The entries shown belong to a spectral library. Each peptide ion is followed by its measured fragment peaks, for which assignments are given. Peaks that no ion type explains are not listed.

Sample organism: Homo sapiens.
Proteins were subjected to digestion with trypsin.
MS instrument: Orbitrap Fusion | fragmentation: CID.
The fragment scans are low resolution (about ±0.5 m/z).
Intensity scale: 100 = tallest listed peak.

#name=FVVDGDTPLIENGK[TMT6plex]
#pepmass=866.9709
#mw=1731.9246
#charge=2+
m/z | relative abundance | Ion
999.54 | 100 | y7
743.82 | 45 | y12++
676.26 | 44 | y4
857.95 | 41 | p-H2O++
734.19 | 39 | b7
1057.52 | 31 | b10
547.36 | 25 | y3
789.44 | 24 | y5
677.35 | 24 | y4 13C
716.23 | 23 | b7-H2O
1272.66 | 21 | y10
500.13 | 21 | b5-H2O
1186.61 | 21 | b11
1100.44 | 20 | y8
1039.63 | 20 | b10-H2O
633.14 | 19 | b6
530.24 | 19 | y3-NH3
944.46 | 18 | b9
694.38 | 17 | y11++
461.33 | 16 | b4
376.10 | 16 | y1
813.39 | 15 | b8-H2O
1000.64 | 15 | y7 13C
1387.81 | 15 | y11
Chance of being right: 99%